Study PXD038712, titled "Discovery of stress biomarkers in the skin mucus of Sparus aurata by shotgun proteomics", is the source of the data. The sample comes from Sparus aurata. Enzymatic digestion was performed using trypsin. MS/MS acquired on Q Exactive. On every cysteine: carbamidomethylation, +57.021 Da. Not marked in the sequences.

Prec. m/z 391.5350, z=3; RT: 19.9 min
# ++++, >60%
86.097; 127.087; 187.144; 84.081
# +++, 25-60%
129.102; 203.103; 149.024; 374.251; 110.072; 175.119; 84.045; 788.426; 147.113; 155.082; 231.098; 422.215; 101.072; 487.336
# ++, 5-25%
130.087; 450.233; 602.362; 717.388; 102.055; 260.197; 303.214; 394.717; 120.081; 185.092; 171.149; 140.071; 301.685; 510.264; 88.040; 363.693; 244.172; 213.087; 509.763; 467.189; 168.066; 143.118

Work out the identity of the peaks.
84.045 [Imm-E-18] | 84.081 [Imm-K-17] | 86.097 [Imm-L/I] | 88.040 [Imm-D] | 102.055 [Imm-E] | 127.087 [a2] | 155.082 [b2] | 175.119 [y1] | 203.103 [internal TE-28] | 213.087 [internal TE-18] | 231.098 [internal TE] | 244.172 [y4^2+] | 301.685 [y5^2+] | 303.214 [y2] | 374.251 [y3] | 394.717 [y7^2+] | 450.233 [y8-18^2+] | 487.336 [y4] | 509.763 [y9^2+] | 510.264 [y9^2+ isotope] | 602.362 [y5] | 717.388 [y6] | 788.426 [y7]

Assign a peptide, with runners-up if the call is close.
{"GPTEADDLAKR": 0.99}